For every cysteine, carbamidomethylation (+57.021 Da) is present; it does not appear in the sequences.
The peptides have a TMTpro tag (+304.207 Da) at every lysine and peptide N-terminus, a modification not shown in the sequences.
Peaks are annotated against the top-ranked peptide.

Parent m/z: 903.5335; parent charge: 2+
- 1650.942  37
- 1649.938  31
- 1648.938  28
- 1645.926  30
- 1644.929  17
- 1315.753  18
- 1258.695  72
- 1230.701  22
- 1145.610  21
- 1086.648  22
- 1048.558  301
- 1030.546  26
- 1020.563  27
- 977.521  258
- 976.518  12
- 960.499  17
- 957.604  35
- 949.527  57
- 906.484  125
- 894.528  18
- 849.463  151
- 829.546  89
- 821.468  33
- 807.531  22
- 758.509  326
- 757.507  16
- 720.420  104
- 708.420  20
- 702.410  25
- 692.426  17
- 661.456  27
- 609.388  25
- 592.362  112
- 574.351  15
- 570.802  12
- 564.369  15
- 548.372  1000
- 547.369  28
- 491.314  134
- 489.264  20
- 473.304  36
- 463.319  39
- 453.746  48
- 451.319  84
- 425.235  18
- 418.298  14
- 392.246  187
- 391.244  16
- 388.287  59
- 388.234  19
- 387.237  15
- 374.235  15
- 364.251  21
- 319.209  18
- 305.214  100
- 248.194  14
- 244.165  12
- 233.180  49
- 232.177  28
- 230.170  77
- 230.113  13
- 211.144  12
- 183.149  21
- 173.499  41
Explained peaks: 183.149 is int PL-CO, 211.144 is int PL, 230.113 is int TQ, 305.214 is whole tag, 364.251 is a(1), 392.246 is b(1), 451.319 is y(1), 463.319 is a(2), 473.304 is b(2)-H2O, 491.314 is b(2), 548.372 is y(2), 564.369 is a(3), 574.351 is b(3)-H2O, 592.362 is b(3), 661.456 is y(3), 692.426 is a(4), 702.410 is b(4)-H2O, 720.420 is b(4), 758.509 is y(4), 821.468 is a(5), 829.546 is y(5), 849.463 is b(5), 894.528 is precursor-H2O^2, 906.484 is b(6), 949.527 is a(7), 957.604 is y(7), 960.499 is b(7)-NH3, 977.521 is b(7), 1020.563 is a(8), 1030.546 is b(8)-H2O, 1048.558 is b(8), 1086.648 is y(8), 1145.610 is b(9), 1230.701 is a(10), 1258.695 is b(10), 1315.753 is y(10)
Peptide: SVTQEGAAPLPK - 0.99
PTMs: only the fixed ones; Calculated mass: 1805.0544 Da; Mass error: -1.1 ppm; Matched intensity: 83%; Cleavages seen: 11 of 11; From protein: Fibulin-2 (Fbln2, G3V6X1); Position in protein: 337-348; Species: Rattus norvegicus; Precursor neutral mass: 1805.052 Da; Order taken from the database: none

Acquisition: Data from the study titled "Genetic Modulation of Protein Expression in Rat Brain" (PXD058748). Sample from Rattus norvegicus. The sample: material: whole brain. Protease: trypsin. Instrument used: Orbitrap Fusion. Fragmentation used: HCD.